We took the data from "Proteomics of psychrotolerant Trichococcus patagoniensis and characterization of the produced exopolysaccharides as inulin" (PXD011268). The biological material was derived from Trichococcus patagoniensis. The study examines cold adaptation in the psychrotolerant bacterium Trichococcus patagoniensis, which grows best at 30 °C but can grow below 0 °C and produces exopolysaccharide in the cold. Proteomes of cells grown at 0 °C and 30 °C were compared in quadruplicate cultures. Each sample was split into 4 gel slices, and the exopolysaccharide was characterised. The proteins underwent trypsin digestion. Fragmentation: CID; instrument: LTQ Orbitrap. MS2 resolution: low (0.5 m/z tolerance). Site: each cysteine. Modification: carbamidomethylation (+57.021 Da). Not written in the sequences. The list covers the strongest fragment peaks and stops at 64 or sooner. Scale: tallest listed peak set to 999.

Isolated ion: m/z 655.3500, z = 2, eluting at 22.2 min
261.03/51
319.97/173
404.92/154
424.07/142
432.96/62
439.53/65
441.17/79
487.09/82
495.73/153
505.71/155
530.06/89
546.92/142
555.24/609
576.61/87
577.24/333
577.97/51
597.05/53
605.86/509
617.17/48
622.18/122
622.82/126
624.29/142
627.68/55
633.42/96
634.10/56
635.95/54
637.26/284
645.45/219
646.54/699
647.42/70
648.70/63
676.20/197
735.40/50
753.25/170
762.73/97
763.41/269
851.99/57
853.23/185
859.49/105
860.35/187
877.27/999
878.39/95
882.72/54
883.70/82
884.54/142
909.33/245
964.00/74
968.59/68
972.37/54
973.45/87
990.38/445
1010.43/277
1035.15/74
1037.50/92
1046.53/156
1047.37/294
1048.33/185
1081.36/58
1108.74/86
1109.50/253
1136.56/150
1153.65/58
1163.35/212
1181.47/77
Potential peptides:
1. VGYINSGSWAKK, 0.99
PTMs: none
Molecular formula: C60H92N16O17
Mass error: +2.1 ppm
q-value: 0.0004
Protein's organism: Trichococcus patagoniensis
Measured neutral mass: 1308.685 Da
Residues the ladder does not order: N5-S6, G7-K11
Peak labels: 676.20 is y6; 877.27 is y8; 990.38 is y9; 495.73 is y9(2+); 577.24 is y10(2+); 605.86 is y11(2+); 319.97 is b3; 432.96 is b4; 634.10 is b6; 1163.35 is b11; 972.37 is y9-H2O; 530.06 is b5-NH3; 617.17 is b6-NH3; 646.54 is precursor-H2O(2+); 878.39 is y8 iso1